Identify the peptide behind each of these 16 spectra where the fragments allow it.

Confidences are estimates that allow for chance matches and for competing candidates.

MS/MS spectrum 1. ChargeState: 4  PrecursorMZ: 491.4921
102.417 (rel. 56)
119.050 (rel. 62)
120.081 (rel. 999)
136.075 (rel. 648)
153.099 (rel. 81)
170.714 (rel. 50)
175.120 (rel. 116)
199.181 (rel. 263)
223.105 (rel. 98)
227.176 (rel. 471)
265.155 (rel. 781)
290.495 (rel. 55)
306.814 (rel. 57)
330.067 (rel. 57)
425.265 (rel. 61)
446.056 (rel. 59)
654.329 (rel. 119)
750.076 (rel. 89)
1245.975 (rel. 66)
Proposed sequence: YSSLHEFANFLNDIHR
Certainty: uncertain
Fragment ions: 120.081 Imm-F, 136.075 Imm-Y, 654.329 y5, 175.120 y1, 223.105 a2, 425.265 y3

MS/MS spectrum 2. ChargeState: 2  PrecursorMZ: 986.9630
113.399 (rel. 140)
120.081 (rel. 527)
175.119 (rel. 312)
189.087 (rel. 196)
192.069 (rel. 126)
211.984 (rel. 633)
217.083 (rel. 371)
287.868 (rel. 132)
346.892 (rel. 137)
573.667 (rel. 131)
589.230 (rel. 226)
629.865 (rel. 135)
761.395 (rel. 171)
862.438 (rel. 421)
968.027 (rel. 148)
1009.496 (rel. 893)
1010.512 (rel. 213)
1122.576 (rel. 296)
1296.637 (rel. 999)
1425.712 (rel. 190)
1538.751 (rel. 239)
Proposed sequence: SEFANGAC[+71.0371]LFTSNSNAIR
Certainty: probable
Fragment ions: 1296.637 y11, 1009.496 y9, 120.081 Imm-F, 862.438 y8, 217.083 b2, 175.119 y1, 1122.576 y10, 1538.751 y14, 589.230 b6-NH3, 189.087 a2, 761.395 y7

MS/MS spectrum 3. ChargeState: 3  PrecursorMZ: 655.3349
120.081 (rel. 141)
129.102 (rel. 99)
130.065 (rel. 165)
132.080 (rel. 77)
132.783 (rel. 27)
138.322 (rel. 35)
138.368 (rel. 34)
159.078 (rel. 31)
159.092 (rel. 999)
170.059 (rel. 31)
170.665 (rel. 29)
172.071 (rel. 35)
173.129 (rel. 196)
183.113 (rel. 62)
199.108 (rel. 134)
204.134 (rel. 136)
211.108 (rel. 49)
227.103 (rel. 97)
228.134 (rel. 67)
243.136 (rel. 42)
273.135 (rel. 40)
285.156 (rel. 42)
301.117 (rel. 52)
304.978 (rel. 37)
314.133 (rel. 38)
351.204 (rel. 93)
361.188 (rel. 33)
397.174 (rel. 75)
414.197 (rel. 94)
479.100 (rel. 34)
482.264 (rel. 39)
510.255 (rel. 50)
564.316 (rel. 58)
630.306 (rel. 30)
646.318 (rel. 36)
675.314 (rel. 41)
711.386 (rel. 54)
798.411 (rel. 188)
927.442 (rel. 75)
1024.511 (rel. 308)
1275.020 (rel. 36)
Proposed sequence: LNGELINWPESFNVFGK
Certainty: secure
Formula: C92H134N22O26
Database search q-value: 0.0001
Fragment ions: 159.092 Imm-W, 1024.511 y9, 798.411 y7, 120.081 Imm-F, 204.134 y2, 199.108 internal PE-CO, 129.102 y1-H2O, 227.103 internal PE, 414.197 b4, 351.204 y3, 397.174 b4-NH3, 927.442 y8, 228.134 b2, 564.316 y5, 711.386 y6, 301.117 internal NGE, 510.255 b5-NH3, 211.108 b2-NH3, 285.156 b3, 314.133 internal PES, 172.071 internal NG, 361.188 internal FNV

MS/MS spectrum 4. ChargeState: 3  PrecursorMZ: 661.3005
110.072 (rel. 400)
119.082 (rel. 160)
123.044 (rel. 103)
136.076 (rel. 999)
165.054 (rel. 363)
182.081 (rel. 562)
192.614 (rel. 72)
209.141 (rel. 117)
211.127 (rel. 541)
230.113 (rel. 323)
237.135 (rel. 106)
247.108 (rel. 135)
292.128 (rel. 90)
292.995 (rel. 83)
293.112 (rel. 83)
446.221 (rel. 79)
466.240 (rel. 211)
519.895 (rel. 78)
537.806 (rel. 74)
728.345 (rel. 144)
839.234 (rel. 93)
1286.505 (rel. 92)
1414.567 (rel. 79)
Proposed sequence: TQVHPWEREQYMSQY
Certainty: uncertain
Fragment ions: 136.076 Imm-Y, 182.081 y1, 110.072 Imm-H, 230.113 b2, 466.240 b4, 209.141 internal VH-CO, 237.135 internal VH, 292.128 y2-H2O, 293.112 y2-NH3

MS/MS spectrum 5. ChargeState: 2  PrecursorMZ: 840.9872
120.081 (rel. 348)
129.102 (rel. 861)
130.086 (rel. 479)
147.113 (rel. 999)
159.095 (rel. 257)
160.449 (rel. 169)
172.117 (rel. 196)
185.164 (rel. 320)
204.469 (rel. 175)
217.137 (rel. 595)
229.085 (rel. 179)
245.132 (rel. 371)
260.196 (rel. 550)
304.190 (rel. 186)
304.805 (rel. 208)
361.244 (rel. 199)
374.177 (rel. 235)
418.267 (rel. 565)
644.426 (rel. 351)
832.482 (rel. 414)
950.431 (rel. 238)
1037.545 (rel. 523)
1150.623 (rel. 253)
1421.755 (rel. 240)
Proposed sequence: YIRLQFTDILGTIK
Certainty: probable
Formula: C79H129N19O21
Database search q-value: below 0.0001
Fragment ions: 147.113 y1, 129.102 y1-H2O, 418.267 y4, 260.196 y2, 1037.545 b8, 130.086 y1-NH3, 832.482 precursor-NH3²⁺, 644.426 y6, 120.081 Imm-F, 1150.623 b9, 1421.755 b12, 361.244 y3

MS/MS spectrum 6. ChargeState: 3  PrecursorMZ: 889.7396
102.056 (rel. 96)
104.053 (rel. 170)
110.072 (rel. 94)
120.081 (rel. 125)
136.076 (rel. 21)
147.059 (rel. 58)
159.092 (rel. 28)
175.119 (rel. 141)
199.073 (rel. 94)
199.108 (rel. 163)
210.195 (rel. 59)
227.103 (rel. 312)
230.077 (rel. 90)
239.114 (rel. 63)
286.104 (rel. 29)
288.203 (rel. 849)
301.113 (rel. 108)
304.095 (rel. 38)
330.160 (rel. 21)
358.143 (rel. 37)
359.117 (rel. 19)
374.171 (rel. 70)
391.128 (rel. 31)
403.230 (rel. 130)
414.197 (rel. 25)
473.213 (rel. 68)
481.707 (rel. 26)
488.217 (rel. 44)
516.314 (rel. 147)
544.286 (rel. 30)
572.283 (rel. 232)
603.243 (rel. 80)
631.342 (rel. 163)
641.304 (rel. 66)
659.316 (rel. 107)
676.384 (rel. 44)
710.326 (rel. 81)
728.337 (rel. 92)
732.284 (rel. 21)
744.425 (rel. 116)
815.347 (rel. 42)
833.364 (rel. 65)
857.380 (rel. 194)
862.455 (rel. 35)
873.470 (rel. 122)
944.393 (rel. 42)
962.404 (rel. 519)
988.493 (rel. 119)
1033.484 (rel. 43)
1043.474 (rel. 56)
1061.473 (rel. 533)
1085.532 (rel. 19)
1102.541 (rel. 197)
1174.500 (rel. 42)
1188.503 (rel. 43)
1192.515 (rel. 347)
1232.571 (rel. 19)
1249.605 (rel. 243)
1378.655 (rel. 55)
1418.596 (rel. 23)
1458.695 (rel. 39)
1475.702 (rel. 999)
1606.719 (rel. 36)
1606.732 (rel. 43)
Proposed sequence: HTSFVSC[+71.0371]EVMPEFNDEIDIDIR
Certainty: probable
Fragment ions: 1475.702 y12, 288.203 y2, 1061.473 b9, 962.404 b8, 1192.515 b10, 227.103 internal PE, 1249.605 y10, 572.283 b5, 1102.541 y9, 104.053 Imm-M, 199.108 internal PE-CO, 631.342 y5, 516.314 y4, 175.119 y1, 403.230 y3, 120.081 Imm-F, 873.470 y7, 988.493 y8, 744.425 y6, 659.316 b6, 102.056 Imm-E, 110.072 Imm-H, 230.077 internal ND, 603.243 internal PEFND, 374.171 internal PEF, 473.213 b4, 641.304 b6-H2O, 833.364 b7, 239.114 b2, 1378.655 y11, 488.217 internal PEFN, 1033.484 a9, 1606.732 y13, 944.393 b8-H2O, 815.347 b7-H2O, 1174.500 b10-H2O, 304.095 internal C[+71.0371]E, 358.143 internal MPE, 391.128 internal SC[+71.0371]E, 544.286 a5, 481.707 b8²⁺, 1418.596 b12, 330.160 b6²⁺, 732.284 internal PEFNDE, 1232.571 y10-NH3, 359.117 internal NDE

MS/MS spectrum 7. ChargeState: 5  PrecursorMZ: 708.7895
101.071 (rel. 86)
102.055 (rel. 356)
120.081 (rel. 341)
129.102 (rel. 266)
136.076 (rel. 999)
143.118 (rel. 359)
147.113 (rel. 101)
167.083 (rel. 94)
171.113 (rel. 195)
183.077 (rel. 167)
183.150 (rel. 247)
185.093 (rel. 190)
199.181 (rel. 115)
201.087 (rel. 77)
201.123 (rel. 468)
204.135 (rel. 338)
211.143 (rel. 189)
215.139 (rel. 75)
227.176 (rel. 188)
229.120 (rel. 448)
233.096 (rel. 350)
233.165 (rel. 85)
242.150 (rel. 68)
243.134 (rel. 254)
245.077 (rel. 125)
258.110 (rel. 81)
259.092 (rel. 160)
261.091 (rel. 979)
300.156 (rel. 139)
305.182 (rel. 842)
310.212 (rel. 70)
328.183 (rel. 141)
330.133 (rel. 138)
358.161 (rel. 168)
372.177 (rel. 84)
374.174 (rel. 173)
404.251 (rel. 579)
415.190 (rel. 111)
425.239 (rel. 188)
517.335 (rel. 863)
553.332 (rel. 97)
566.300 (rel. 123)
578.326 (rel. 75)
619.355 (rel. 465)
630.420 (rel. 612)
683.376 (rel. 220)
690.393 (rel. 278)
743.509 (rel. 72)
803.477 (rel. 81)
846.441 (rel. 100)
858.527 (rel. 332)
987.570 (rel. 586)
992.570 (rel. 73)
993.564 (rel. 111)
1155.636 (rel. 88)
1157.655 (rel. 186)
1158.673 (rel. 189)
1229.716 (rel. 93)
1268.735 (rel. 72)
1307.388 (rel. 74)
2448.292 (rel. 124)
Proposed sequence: EMLPIVDKPTIQYIIEEAVEAGIEDIIIVTGK
Certainty: probable
Formula: C161H267N35O51S
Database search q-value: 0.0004
Fragment ions: 136.076 Imm-Y, 261.091 b2, 517.335 y5, 305.182 y3, 630.420 y6, 987.570 y9, 404.251 y4, 201.123 internal VT, 619.355 b11²⁺, 229.120 internal VE, 143.118 internal AV-CO, 102.055 a1, 233.096 a2, 204.135 y2, 858.527 y8, 129.102 y1-H2O, 243.134 internal IE, 183.150 internal LP-CO, 683.376 b6, 171.113 internal AV, 211.143 internal LP, 227.176 internal II, 425.239 internal PIVD, 374.174 b3, 358.161 internal IED, 183.077 internal EA-H2O, 259.092 internal EE, 300.156 internal EAV, 245.077 internal ED, 566.300 b5-H2O, 199.181 internal II-CO, 147.113 y1, 553.332 internal PIVDK, 101.071 Imm-Q, 372.177 internal IEE, 258.110 internal EAG, 201.087 internal EA, 215.139 internal TI, 743.509 y7, 310.212 internal PIV, 242.150 internal IQ

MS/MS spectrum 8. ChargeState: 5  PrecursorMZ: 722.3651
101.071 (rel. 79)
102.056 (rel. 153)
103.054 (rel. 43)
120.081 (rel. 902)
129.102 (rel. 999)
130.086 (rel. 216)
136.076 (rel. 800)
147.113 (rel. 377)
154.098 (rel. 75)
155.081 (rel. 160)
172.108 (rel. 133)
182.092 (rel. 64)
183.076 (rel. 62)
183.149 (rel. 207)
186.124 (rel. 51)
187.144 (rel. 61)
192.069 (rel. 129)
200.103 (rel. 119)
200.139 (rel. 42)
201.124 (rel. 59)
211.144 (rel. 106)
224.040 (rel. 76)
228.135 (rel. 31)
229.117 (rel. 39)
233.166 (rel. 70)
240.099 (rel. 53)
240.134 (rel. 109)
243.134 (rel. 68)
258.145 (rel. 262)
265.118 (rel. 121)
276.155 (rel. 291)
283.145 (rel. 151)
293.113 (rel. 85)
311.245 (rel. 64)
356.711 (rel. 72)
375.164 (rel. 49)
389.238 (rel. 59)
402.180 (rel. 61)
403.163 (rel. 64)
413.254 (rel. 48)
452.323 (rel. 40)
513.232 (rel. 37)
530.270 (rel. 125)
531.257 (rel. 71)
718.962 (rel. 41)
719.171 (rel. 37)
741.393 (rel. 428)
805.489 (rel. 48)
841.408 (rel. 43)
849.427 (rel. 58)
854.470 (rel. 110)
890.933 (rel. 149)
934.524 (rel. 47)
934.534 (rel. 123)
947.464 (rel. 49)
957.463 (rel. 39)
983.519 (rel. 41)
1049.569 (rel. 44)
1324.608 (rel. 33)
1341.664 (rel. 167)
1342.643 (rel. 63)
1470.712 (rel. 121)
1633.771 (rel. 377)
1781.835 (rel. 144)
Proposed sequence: QAGYKPIIESGKEQANLFYEYEDERFLIEK
Certainty: probable
Formula: C165H247N39O52
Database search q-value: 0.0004
Fragment ions: 129.102 y1-H2O, 120.081 Imm-F, 136.076 Imm-Y, 741.393 b7-NH3, 147.113 y1, 1633.771 y12, 276.155 y2, 258.145 y2-H2O, 130.086 y1-NH3, 183.149 internal PI-CO, 1341.664 y10, 102.056 Imm-E, 890.933 y13²⁺, 172.108 a2, 530.270 b5-H2O, 934.534 y7, 1470.712 y11, 265.118 internal YE-CO, 200.103 b2, 854.470 b8-NH3, 211.144 internal PI, 293.113 internal YE, 101.071 a1, 531.257 b5-NH3, 243.134 internal IE, 182.092 b2-H2O, 403.163 b4-NH3, 183.076 b2-NH3, 402.180 b4-H2O, 389.238 y3, 849.427 b16-NH3²⁺, 240.099 b3-NH3, 186.124 internal GK, 947.464 y14²⁺, 805.489 y6, 1049.569 y8, 200.139 internal NL-CO, 718.962 precursor-NH3⁵⁺, 983.519 b9-NH3, 452.323 internal KPII, 228.135 internal NL

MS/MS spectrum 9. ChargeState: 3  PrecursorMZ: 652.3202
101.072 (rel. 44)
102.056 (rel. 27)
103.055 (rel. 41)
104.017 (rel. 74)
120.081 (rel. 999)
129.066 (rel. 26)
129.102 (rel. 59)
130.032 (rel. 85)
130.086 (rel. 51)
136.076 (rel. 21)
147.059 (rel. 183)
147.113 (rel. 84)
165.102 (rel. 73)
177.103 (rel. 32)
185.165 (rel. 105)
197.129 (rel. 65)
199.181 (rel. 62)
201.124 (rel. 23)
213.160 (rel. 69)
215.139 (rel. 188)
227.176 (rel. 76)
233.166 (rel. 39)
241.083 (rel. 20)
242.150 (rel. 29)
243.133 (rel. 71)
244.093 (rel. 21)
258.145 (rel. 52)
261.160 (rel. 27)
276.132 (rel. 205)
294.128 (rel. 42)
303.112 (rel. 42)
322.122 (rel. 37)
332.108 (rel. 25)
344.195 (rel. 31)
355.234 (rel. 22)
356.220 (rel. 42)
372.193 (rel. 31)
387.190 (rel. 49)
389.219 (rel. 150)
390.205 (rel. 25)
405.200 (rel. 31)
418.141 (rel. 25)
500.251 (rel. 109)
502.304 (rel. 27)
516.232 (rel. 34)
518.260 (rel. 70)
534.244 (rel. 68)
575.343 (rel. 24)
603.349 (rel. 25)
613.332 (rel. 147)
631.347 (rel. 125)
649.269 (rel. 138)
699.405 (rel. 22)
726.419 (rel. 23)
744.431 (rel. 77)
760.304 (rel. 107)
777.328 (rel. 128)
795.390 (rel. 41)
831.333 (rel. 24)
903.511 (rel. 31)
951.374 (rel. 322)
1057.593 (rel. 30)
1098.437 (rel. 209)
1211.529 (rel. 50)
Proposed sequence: EIFQLLLFC[+71.0371]QDEEEK
Certainty: probable
Fragment ions: 120.081 Imm-F, 951.374 y7, 1098.437 y8, 276.132 internal FQ, 215.139 a2, 389.219 internal IFQ, 613.332 b5-H2O, 649.269 y5, 777.328 y6, 631.347 b5, 500.251 b4-H2O, 760.304 y6-NH3, 147.113 y1, 744.431 b6, 227.176 internal LL, 243.133 b2, 518.260 b4, 534.244 y4, 199.181 internal LL-CO, 129.102 y1-H2O, 258.145 y2-H2O, 130.086 y1-NH3, 1211.529 y9, 387.190 y3-H2O, 101.072 Imm-Q, 303.112 internal C[+71.0371]Q, 294.128 internal FC[+71.0371]-CO, 233.166 internal IF-CO, 322.122 internal FC[+71.0371], 516.232 y4-H2O, 372.193 b3-H2O, 405.200 y3, 242.150 internal QL, 502.304 internal IFQL, 102.056 a1, 261.160 internal IF, 390.205 b3, 603.349 a5, 418.141 internal C[+71.0371]QD, 726.419 b6-H2O, 355.234 internal QLL, 244.093 internal QD

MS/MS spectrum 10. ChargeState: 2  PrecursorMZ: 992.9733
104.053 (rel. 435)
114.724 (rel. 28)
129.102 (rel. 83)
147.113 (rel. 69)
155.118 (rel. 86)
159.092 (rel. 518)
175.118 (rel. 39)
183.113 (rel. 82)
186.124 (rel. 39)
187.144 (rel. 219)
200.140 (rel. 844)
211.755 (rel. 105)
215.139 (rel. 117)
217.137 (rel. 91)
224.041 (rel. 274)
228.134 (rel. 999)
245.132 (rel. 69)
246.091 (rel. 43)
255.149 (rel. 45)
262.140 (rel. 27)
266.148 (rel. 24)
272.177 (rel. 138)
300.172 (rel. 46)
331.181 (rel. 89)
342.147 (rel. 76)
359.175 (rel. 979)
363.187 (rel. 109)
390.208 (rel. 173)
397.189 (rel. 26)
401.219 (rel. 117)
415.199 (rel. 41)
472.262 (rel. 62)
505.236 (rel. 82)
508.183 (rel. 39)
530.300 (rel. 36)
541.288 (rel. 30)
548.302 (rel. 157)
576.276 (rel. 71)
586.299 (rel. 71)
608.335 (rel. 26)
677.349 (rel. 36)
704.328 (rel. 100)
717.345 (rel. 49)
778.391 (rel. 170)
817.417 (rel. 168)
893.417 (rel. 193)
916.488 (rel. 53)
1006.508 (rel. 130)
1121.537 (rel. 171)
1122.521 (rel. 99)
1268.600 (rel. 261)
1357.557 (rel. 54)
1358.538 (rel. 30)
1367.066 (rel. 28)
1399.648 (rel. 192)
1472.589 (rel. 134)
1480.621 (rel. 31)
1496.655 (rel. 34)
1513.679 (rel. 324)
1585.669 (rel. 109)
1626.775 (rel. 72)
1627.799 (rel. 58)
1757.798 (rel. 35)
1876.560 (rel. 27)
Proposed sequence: NLMLNMFDIDTEGKTDK
Certainty: secure
Formula: C84H137N21O30S2
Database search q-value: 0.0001
Fragment ions: 228.134 b2, 359.175 b3, 200.140 a2, 104.053 Imm-M, 1513.679 y13, 1268.600 y11, 893.417 y8, 1399.648 y12, 1121.537 y10, 778.391 y7, 548.302 y5, 1006.508 y9, 363.187 y3, 217.137 internal LM-CO, 331.181 a3, 129.102 y1-H2O, 342.147 b3-NH3, 1626.775 y14, 586.299 b5, 245.132 internal LM, 147.113 y1, 472.262 b4, 717.345 b6, 246.091 internal NM, 186.124 internal GK, 508.183 internal NMFD, 677.349 y6, 530.300 y5-H2O, 1757.798 y15, 1496.655 y13-NH3, 262.140 y2

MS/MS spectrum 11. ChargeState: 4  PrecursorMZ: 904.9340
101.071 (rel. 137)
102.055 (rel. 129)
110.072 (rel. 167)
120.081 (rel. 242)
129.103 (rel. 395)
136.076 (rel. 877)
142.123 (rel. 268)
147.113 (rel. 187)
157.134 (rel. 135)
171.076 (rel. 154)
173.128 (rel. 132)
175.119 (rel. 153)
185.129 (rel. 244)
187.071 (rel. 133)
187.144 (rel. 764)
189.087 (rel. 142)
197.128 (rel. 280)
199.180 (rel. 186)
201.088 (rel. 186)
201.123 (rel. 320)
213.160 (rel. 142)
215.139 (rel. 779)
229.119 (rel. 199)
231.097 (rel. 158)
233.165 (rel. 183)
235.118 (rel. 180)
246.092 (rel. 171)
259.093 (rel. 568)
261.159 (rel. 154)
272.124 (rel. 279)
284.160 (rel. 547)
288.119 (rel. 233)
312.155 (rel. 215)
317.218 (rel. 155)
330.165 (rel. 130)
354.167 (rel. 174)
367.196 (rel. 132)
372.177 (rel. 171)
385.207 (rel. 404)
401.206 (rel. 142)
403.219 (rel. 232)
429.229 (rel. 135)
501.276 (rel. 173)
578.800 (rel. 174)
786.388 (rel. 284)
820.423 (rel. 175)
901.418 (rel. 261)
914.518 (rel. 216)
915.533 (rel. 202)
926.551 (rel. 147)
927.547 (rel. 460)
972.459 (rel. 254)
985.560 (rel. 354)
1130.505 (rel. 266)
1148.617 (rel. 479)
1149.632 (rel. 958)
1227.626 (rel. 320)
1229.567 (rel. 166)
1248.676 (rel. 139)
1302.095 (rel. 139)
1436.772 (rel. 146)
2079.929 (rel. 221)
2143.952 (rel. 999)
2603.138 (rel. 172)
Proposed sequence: ITSTIAESIVETLDPHGVMVVVEAEHM[+15.9949]C[+71.0371]MTMR
Certainty: outside chance
Not ruled out: ITSTIAESIVETLDPHGVMVVVEAEHMC[+71.0371]M[+15.9949]TMR [outside chance]; ITSTIAESIVETLDPHGVM[+15.9949]VVVEAEHMC[+71.0371]MTMR [outside chance]; ITSTIAESIVETLDPHGVMVVVEAEHMC[+71.0371]MTM[+15.9949]R [outside chance]
Fragment ions for the first candidate: 2143.952 y18, 215.139 b2, 187.144 a2, 284.160 b3-H2O, 385.207 b4-H2O, 1227.626 b12-H2O, 197.128 b2-H2O, 288.119 internal AES, 403.219 b4, 312.155 internal ESI-H2O, 110.072 Imm-H, 175.119 y1, 401.206 internal IAES, 330.165 internal ESI, 102.055 Imm-E

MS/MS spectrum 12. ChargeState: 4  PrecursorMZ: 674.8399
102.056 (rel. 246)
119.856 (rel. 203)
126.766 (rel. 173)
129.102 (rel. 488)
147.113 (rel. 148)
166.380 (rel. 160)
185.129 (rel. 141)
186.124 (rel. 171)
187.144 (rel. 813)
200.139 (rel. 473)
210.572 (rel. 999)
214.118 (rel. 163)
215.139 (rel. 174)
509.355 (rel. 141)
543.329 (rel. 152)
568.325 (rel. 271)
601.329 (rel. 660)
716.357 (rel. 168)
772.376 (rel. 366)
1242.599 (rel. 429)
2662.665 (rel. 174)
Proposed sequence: AKTEAAEALENVNLPDDAKDPEISR
Certainty: uncertain
Fragment ions: 601.329 y5, 200.139 b2, 1242.599 y11, 772.376 b8, 102.056 Imm-E, 716.357 y6

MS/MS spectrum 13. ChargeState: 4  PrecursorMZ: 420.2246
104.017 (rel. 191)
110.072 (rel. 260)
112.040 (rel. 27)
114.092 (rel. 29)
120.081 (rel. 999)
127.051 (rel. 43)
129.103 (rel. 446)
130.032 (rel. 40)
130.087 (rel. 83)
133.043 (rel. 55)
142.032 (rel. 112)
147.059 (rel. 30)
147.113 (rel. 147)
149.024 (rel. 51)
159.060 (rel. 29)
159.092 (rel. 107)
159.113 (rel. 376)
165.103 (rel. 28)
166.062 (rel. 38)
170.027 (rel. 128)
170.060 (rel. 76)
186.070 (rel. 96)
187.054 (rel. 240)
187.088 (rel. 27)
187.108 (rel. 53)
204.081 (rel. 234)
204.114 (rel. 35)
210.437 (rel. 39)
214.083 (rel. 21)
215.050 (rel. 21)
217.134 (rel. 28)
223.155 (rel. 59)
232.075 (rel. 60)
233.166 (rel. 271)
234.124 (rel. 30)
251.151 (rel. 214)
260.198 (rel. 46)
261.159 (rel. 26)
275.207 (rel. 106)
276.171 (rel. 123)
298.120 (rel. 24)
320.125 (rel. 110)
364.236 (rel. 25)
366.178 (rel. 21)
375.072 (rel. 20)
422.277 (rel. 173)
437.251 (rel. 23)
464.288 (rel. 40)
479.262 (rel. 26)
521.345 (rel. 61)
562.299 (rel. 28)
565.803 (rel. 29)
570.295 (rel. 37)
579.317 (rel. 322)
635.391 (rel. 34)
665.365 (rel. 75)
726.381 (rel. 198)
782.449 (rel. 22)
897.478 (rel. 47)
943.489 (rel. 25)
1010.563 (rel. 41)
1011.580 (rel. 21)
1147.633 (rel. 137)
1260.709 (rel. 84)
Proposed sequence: GC[+71.0371]SVLHLDFNVFKK
Certainty: probable
Fragment ions: 120.081 Imm-F, 129.103 y1-H2O, 110.072 Imm-H, 204.081 a2, 422.277 y3, 147.113 y1, 1147.633 y9, 275.207 y2, 1260.709 y10, 130.087 y1-NH3, 521.345 y4, 232.075 b2, 897.478 y7, 1010.563 y8, 635.391 y5, 565.803 y9-NH3²⁺, 479.262 internal LHLD, 364.236 internal LHL, 437.251 internal SVLH, 782.449 y6, 366.178 internal HLD

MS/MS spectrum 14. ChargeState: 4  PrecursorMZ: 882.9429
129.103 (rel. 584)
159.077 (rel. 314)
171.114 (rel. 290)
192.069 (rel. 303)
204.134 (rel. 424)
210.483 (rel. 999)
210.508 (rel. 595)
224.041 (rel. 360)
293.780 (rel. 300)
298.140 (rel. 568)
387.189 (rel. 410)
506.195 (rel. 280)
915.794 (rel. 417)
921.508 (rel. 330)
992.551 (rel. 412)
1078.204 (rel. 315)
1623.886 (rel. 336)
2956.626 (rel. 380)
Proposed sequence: TGIDC[+71.0371]LAPALGSVHGPYKGEPNLGFKEMEEIGK
Certainty: uncertain
Fragment ions: 129.103 y1-H2O, 204.134 y2, 387.189 b4, 159.077 b2

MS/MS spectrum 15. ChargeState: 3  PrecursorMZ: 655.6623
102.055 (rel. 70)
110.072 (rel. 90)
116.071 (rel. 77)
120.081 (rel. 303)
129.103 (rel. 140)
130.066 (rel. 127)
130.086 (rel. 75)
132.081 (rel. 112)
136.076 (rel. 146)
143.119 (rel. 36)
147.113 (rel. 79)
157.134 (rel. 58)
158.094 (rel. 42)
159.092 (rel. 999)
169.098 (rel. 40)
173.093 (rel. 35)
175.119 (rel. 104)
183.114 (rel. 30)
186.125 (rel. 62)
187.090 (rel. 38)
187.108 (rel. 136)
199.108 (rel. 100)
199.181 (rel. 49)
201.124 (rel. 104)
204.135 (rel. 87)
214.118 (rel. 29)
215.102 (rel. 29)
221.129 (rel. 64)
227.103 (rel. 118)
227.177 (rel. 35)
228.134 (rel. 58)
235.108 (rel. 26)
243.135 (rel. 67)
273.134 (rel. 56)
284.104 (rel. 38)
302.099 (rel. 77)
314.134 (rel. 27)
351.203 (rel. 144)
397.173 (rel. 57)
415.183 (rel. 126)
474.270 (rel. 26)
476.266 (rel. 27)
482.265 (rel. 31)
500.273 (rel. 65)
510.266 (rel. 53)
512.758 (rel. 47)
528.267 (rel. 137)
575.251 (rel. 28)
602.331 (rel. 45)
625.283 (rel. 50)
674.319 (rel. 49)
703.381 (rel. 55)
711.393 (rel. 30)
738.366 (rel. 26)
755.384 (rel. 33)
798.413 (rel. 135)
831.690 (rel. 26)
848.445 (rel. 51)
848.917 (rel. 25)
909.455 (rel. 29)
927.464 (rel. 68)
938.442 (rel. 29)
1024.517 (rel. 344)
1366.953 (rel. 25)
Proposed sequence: TKSMVDTGELSDRAVAER
Certainty: uncertain
Fragment ions: 159.092 b3²⁺, 351.203 y6²⁺, 798.413 y7-H2O, 175.119 y1, 102.055 Imm-E, 500.273 y9-NH3²⁺, 158.094 y1-NH3, 474.270 y4

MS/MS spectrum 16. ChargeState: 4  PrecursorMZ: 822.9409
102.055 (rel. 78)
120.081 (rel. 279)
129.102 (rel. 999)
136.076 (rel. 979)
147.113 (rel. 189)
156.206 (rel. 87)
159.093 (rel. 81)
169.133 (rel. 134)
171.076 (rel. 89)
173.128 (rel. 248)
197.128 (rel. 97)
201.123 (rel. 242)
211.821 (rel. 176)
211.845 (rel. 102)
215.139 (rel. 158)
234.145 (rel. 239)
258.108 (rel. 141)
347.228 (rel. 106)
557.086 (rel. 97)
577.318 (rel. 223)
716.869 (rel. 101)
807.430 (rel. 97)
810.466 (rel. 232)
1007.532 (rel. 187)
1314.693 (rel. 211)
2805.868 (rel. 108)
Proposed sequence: VKELSGPVSTSYTVEGNLLGHISIMVTELSK
Certainty: probable
Formula: C145H242N36O48S
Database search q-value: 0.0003
Fragment ions: 129.102 y1-H2O, 136.076 Imm-Y, 173.128 internal LS-CO, 201.123 internal LS, 234.145 y2, 810.466 b8, 577.318 y5, 1314.693 y12, 147.113 y1, 1007.532 y9, 169.133 internal PV-CO, 347.228 y3, 807.430 y7, 197.128 internal PV, 102.055 Imm-E

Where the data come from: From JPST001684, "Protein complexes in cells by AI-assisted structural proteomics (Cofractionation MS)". This one is from Bacillus subtilis subsp. subtilis str. 168. The study maps protein–protein interactions in Bacillus subtilis by combining in-cell crosslinking MS, co-fractionation MS and AlphaFold-Multimer structure prediction. In this co-fractionation dataset, lysates of cells crosslinked in vivo with DSSO and of untreated cells (three replicates each) were separated by size exclusion chromatography and fractions analysed by label-free LC-MS/MS to compare co-elution profiles. The digestion used trypsin. MS instrument: Q Exactive.